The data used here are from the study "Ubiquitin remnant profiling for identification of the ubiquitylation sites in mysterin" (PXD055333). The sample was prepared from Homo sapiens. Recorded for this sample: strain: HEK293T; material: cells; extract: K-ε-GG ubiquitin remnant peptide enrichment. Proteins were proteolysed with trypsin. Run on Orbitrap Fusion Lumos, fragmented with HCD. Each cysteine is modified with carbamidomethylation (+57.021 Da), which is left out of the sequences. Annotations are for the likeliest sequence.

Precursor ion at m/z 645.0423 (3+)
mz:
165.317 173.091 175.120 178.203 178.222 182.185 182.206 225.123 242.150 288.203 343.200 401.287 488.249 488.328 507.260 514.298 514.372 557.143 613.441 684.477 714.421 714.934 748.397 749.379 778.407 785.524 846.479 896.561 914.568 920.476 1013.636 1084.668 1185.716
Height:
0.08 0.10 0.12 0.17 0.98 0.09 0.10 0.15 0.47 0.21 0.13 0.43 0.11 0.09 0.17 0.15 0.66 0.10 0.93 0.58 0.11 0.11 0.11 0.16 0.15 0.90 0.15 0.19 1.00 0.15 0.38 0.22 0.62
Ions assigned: 175.12 y(1) +R, 288.20 y(2) +L, 401.29 y(3) +L, 514.37 y(4) +L, 613.44 y(5) +V, 684.48 y(6) +A, 785.52 y(7) +T, 914.57 y(8) +E, 1013.64 y(9) +V, 1084.67 y(10) +A, 1185.72 y(11) +T, 714.42 y(12)++ +K[+114.0429], 846.48 y(14)++ +TY, 242.15 b(2) +LQ, 343.20 b(3) +T, 748.40 b(5) +YK[+114.0429], 920.48 b(7) +TA, 896.56 y(8)-H2O, 225.12 b(2)-NH3, 488.25 b(4)-H2O, 173.09 internal TA, 507.26 internal TYK[+114.0429], 514.30 internal K[+114.0429]TAV
Peptide call: LQTYK[+114.0429]TAVETAVLLLR
Probability: 0.99
Modified residues: a diglycine remnant of ubiquitin on K5
Monoisotopic mass: 1932.1044 Da
Error: +0.3 ppm
Explained intensity: 80%
Backbone bonds with an ion: 14 of 15
Source protein: T-complex protein 1 subunit gamma (CCT3, P49368)
Location: 503-518
Organism: Homo sapiens
Neutral mass: 1932.105 Da
Order not fixed by the main ion series: L1-Q2